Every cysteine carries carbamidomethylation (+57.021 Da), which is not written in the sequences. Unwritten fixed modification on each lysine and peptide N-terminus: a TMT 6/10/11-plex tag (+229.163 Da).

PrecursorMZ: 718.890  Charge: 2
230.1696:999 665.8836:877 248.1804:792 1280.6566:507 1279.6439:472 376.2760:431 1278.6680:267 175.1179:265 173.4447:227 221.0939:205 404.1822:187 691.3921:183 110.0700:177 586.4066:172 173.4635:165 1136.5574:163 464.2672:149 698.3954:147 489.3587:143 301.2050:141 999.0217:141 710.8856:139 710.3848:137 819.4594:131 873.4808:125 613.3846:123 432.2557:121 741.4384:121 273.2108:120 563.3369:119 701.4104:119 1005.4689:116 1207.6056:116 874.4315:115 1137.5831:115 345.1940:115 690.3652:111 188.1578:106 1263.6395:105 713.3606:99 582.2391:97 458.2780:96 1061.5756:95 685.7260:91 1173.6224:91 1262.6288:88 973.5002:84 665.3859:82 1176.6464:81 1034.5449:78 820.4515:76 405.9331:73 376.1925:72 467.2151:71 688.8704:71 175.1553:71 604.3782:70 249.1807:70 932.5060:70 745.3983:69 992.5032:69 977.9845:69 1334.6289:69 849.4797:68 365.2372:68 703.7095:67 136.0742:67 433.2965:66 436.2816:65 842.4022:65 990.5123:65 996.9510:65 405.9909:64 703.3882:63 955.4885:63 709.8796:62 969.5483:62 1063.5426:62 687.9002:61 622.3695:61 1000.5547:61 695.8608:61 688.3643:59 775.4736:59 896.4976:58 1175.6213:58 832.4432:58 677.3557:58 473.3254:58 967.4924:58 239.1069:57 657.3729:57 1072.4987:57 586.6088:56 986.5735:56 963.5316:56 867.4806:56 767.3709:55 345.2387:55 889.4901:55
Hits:
1. AYVQQLENSR | 0.99
Modified residues: only the fixed ones; Molecular formula: C59[13C]4H102N17[15N]O20; Cleavages seen: 8 of 9; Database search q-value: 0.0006; Neutral mass: 1435.765 Da; Order not shown by the fragments: L6-E7
Annotation: [(136.0742, "imm(Y)"), (175.1179, "y1"), (230.1696, "intact tag"), (273.2108, "a1"), (301.2050, "b1"), (376.1925, "y3"), (464.2672, "b2"), (563.3369, "b3"), (691.3921, "b4"), (709.8796, "precursor-H2O++"), (819.4594, "b5"), (874.4315, "y7"), (955.4885, "y8-H2O"), (973.5002, "y8"), (1061.5756, "b7"), (1136.5574, "y9"), (1175.6213, "b8")]

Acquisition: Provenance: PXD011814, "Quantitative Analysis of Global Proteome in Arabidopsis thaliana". Species sampled: Arabidopsis thaliana. Quantitative proteomics of Arabidopsis thaliana seedlings comparing the gr1 mutant with wild type. Samples were TMT 6-plex labelled, pooled and fractionated by high pH reverse-phase HPLC, so each run is one fraction of the mixed sample. Digestion of the proteins employed trypsin. Setup: Q Exactive, HCD.